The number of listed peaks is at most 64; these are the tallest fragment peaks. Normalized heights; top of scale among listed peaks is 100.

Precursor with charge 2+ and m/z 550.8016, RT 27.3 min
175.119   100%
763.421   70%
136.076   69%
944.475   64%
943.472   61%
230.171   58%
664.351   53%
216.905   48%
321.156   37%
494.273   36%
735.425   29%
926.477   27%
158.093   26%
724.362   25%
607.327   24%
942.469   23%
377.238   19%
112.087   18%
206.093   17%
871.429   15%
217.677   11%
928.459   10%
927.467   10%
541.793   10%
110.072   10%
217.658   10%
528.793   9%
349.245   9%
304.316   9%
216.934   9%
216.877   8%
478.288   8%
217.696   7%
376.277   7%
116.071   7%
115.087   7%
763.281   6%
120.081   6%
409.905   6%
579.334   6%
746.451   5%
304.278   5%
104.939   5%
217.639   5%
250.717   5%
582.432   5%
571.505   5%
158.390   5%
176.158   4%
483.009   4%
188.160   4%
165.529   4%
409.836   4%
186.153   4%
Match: [TMT6plex]-FTEGVYR (prob. 0.95)
Modifications: a TMT 6/10/11-plex tag on the N-terminus
Chemical formula: C48[13C]4H78N11[15N]O14
Calculated monoisotopic mass: 1099.5865 Da
Share of listed intensity explained: 60%
Cleavages seen: 6 of 6
Species: Rattus norvegicus
Marked peaks: 112.087 (Imm-R-NH3), 120.081 (Imm-F), 136.076 (Imm-Y), 158.093 (y_1-NH3), 175.119 (y_1), 230.171 (whole tag), 321.156 (y_2-NH3), 349.245 (a_1), 377.238 (b_1), 478.288 (b_2), 494.273 (y_4), 541.793 (p-H2O++), 579.334 (a_3), 607.327 (b_3), 664.351 (b_4), 724.362 (y_6), 735.425 (a_5), 763.421 (b_5), 926.477 (b_6)

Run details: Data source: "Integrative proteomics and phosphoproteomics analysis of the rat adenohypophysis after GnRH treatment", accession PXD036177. The sample derives from Rattus norvegicus. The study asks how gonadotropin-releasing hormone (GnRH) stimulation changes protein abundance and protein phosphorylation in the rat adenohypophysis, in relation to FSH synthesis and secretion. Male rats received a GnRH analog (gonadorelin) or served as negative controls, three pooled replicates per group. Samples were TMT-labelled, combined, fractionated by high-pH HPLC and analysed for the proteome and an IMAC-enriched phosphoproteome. Recorded for this sample: material: adenohypophysis; multiplexed conditions: negative control and GnRH (gonadorelin) treated. The peptides result from digestion with trypsin. Setup: Q Exactive HF, HCD.